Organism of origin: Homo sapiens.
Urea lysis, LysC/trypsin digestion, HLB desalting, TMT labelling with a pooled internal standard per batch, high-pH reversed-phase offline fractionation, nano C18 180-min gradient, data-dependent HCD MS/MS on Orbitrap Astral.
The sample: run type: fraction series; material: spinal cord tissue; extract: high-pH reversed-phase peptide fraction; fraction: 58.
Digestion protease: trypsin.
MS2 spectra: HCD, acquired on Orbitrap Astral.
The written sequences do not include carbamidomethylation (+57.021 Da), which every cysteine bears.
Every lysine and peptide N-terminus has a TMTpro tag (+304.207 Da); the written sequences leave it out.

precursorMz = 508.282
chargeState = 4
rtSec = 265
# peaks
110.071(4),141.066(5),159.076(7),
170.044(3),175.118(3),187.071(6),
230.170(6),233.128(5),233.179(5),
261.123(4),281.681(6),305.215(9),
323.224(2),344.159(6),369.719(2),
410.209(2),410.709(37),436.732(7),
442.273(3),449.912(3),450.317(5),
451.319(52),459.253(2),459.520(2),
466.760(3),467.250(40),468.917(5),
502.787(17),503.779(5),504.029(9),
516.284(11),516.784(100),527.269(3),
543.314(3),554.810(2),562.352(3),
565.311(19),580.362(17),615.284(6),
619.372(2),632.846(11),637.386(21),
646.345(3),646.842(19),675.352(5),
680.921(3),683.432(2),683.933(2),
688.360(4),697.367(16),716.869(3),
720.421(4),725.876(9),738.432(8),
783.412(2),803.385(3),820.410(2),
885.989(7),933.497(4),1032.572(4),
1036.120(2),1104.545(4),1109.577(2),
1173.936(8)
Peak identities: 141.066 -> internal-TG-H2O; 159.076 -> internal-TG; 187.071 -> internal-GE; 233.128 -> internal-PY-CO; 261.123 -> internal-PY; 281.681 -> y2-H2O++; 305.215 -> whole tag; 369.719 -> y4++; 410.709 -> b4++; 451.319 -> y1; 467.250 -> b5++; 503.779 -> precursor-H2O++++; 504.029 -> precursor-NH3++++; 516.784 -> b6++; 562.352 -> y2-H2O; 565.311 -> b7++; 580.362 -> y2; 619.372 -> y3-H2O; 637.386 -> y3; 646.842 -> b8++; 688.360 -> b3-NH3; 697.367 -> b9++; 716.869 -> b10-H2O++; 720.421 -> y4-H2O; 725.876 -> b10++; 738.432 -> y4; 803.385 -> b4-NH3; 820.410 -> b4; 933.497 -> b5; 1032.572 -> b6
Likeliest peptide: DREDLVPYTGEK (very high, 99%)
Modifications: only the fixed ones; Backbone bonds with an ion: 8 of 11; Source protein: Tropomodulin-1 (TMOD1, P28289); Taxon: Homo sapiens; Observed mass: 2029.099 Da